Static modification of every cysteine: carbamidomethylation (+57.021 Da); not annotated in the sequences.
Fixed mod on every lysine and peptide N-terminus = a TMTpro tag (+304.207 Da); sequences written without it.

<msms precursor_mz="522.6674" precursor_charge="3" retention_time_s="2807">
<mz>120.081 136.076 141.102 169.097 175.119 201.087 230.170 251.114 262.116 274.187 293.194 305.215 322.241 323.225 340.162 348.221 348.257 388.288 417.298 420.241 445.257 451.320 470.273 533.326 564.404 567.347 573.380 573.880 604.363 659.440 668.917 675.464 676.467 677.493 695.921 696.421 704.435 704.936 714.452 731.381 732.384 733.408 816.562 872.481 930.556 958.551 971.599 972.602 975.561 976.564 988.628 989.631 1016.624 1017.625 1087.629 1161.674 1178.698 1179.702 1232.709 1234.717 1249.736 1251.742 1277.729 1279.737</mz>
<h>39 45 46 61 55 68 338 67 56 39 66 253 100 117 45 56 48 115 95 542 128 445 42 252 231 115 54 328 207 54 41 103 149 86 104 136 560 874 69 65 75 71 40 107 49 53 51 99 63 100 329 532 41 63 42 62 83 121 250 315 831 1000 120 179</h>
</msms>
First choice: DIAERLLK (confidence 0.99)
Matched intensity: 26%; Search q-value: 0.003; Organism: Rattus norvegicus; Neutral mass: 1564.980 Da
Matched peaks:
whole tag 305.22
y4²⁺ 417.30
b1 420.24
b5²⁺ 445.26
y1 451.32
internal IAER 470.27
b2 533.33
y2 564.40
y7²⁺ 573.88
b3 604.36
y3 677.49
b4 733.41
y4-NH3 816.56
b5-NH3 872.48

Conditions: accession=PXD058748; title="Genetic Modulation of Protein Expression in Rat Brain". The origin of the sample is Rattus norvegicus. Experimental condition: material: whole brain. Peptides were produced with trypsin as the protease. How were the spectra acquired? On Orbitrap Fusion, using HCD.